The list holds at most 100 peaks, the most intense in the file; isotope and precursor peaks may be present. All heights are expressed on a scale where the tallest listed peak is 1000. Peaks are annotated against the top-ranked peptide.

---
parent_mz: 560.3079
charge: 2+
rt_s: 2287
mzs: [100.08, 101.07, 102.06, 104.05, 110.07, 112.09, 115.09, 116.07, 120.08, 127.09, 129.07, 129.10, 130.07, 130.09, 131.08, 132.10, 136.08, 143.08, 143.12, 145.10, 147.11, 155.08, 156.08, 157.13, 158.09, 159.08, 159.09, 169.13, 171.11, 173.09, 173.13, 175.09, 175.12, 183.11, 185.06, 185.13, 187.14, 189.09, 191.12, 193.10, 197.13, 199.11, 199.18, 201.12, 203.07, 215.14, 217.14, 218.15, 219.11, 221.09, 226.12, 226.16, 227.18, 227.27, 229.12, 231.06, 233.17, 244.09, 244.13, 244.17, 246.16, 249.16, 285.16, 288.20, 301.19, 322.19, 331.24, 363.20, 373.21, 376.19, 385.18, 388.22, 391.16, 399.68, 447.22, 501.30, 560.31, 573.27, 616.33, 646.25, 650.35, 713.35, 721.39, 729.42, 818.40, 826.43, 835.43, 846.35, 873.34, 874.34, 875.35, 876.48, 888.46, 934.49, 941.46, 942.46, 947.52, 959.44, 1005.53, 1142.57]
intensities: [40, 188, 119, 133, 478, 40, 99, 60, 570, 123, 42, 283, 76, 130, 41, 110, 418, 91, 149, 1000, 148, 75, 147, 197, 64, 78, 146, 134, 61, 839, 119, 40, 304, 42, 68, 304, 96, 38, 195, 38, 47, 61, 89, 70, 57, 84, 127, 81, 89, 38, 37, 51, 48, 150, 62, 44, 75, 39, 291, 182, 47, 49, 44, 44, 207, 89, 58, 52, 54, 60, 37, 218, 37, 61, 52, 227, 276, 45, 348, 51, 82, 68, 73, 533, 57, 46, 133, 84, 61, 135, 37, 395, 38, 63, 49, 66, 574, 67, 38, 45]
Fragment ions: int(AA-CO) at 115.09 | immonium F at 120.08 | y(1)-H2O at 129.10 | y(1)-NH3 at 130.09 | int(AA) at 143.08 | a(2) at 145.10 | y(1) at 147.11 | b(2)-H2O at 155.08 | b(2) at 173.09 | int(LS-CO) at 173.13 | int(LS-H2O) at 183.11 | int(AF-CO) at 191.12 | int(LS) at 201.12 | int(AF) at 219.11 | b(3)-H2O at 226.12 | y(2)-H2O at 226.16 | int(ID) at 229.12 | b(3) at 244.13 | y(2) at 244.17 | y(3) at 301.19 | int(FID) at 376.19 | y(4) at 388.22 | int(AFID) at 447.22 | y(5) at 501.30 | y(6) at 616.33 | y(7) at 729.42 | y(8) at 876.48 | y(9) at 947.52
Rank 1: TAAFIDLSGPK
Confidence in the match: 0.99
Alternative assignments: none found
PTMs: none; Monoisotopic mass: 1118.5972 Da; Backbone bonds with an ion: 9 of 10; Neutral mass: 1118.601 Da; Specificity: one end was not made by the enzyme

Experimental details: Proteolytic enzyme: trypsin. Ions fragmented via HCD.